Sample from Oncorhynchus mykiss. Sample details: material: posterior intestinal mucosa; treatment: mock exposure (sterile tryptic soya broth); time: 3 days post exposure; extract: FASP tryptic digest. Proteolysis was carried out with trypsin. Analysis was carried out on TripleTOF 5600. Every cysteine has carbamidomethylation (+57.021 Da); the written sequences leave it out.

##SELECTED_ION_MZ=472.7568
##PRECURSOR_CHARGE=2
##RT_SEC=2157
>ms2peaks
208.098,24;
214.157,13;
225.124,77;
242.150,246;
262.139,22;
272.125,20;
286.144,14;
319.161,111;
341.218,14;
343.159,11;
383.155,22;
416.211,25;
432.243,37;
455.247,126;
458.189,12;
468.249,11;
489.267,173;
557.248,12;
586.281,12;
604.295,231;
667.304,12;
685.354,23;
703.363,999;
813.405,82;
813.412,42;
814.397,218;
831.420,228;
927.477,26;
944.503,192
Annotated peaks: y2 = 262.14, y3 = 319.16, y4 = 432.24, y5 = 489.27, y6 = 604.30, y7 = 703.36, y8 = 831.42, y8(2+) = 416.21, b2 = 242.15, b3 = 341.22, y6-18 = 586.28, y7-18 = 685.35, y8-18 = 813.41, y8-17 = 814.40, b2-17 = 225.12, a2 = 214.16, precursor = 944.50, int VDG = 272.13, int QVD = 343.16
Call: IQVDGLGDK, probability 0.99
Modifications: none; Formula: C40H69N11O15; Error: +1.7 ppm; Share of listed intensity explained: 89%